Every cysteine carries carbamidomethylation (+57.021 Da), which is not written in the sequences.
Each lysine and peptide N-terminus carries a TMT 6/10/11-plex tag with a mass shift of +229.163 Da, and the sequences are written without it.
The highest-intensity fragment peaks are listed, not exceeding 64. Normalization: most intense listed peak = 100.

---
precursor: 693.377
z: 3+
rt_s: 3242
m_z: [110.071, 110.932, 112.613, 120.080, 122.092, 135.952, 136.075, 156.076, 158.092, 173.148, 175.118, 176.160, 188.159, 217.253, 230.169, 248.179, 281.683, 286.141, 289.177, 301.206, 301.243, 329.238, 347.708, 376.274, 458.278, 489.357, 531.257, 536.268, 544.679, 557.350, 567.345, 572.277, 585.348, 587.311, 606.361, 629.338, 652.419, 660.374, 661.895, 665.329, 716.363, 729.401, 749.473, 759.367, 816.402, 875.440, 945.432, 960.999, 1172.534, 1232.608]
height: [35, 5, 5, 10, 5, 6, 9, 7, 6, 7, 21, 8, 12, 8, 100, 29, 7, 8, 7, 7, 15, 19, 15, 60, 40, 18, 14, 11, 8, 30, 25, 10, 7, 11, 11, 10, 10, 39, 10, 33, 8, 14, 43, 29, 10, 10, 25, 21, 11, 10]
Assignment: VEEGDGEIRDPYLK
Estimated probability: 0.99
Modifications: only the fixed ones
Chemical formula: C86[13C]8H150N20[15N]2O30
Monoisotopic mass: 2077.1097 Da
Matched intensity: 54%
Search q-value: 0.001
Source protein: Adenylate cyclase type 2 (Adcy2, Q80TL1)
Residues: 440-453
Species: Mus musculus
Measured neutral mass: 2077.109 Da
Order taken from the database: E3-D5, G6-E7, I8-D10
Matched peaks: intact tag = 230.169; y1 = 376.274; y4 = 749.473; b2 = 458.278; y9^2+ = 660.374; b10^2+ = 665.329; b5 = 759.367; b7 = 945.432; y7^2+ = 567.345; b1 = 329.238; y2 = 489.357; a1 = 301.243; y3 = 652.419; y13^2+ = 875.440; imm. Y = 136.075

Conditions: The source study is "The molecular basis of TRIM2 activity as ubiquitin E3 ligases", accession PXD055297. Species listed for the study: Homo sapiens and Mus musculus. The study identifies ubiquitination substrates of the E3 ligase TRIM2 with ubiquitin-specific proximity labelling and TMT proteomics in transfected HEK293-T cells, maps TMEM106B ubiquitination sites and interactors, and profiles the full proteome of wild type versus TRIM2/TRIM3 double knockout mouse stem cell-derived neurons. Experimental condition: method: TMT isobaric labelling, high pH reversed-phase fractionation, nanoLC-MS/MS DDA; fraction: fraction 7. Proteolysis: trypsin. Dissociation method: HCD.